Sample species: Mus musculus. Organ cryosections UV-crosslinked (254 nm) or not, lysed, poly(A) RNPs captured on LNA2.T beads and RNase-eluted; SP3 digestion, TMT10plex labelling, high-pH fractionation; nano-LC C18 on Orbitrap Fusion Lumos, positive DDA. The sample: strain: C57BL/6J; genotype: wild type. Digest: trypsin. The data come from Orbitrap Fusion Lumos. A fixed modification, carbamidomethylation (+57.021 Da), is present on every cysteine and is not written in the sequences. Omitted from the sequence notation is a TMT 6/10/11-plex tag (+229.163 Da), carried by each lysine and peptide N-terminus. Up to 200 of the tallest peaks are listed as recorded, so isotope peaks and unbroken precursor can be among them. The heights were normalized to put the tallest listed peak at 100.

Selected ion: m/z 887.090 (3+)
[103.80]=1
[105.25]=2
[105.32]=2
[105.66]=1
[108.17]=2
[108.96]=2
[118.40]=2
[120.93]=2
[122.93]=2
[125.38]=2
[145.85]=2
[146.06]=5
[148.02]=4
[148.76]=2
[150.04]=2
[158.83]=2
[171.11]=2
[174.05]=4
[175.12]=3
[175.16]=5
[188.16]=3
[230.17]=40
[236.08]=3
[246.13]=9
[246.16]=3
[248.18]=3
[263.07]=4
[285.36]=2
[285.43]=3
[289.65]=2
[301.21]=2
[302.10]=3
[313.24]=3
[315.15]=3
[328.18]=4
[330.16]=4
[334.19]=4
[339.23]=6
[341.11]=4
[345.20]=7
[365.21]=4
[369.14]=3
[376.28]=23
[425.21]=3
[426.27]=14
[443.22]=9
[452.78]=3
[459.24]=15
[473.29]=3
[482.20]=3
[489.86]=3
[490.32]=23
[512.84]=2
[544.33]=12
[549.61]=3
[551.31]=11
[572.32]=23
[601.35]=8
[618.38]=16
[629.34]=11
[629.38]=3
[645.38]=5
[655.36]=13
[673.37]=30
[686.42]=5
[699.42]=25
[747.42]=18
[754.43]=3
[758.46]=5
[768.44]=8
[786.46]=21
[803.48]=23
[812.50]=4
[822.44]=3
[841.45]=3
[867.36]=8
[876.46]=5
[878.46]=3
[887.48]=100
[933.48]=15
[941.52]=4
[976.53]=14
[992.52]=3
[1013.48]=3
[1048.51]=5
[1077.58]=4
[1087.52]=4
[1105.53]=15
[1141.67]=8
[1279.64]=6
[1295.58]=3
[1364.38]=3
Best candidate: DNLTLW(+3.99)TSDM(+15.99)QGDGEEQNK (very likely)
Modifications: oxidation to kynurenine on W6 and oxidation on M10 | Formula: C104[13C]8H177N27[15N]2O43S | Theoretical neutral mass: 2658.2485 Da | Intensity explained: 48% | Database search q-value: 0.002 | From protein: 14-3-3 protein epsilon (Ywhae, P62259) | Species: Mus musculus | Precursor neutral mass: 2658.248 Da | Order taken from the database: S8-D9, M10-Q11
Ion assignments: 376.28 (y1), 490.32 (y2), 618.38 (y3), 747.42 (y4), 876.46 (y5), 933.48 (y6), 1048.51 (y7), 1105.53 (y8), 345.20 (b1), 459.24 (b2), 572.32 (b3), 673.37 (b4), 786.46 (b5), 976.53 (b6), 1077.58 (b7), 1279.64 (b9), 473.29 (y2-NH3), 601.35 (y3-NH3), 1087.52 (y8-H2O), 655.36 (b4-H2O), 768.44 (b5-H2O), 544.33 (a3), 645.38 (a4), 758.46 (a5), 263.07 (internal DM(+15.99)), 302.10 (internal DGE), 230.17 (intact tag)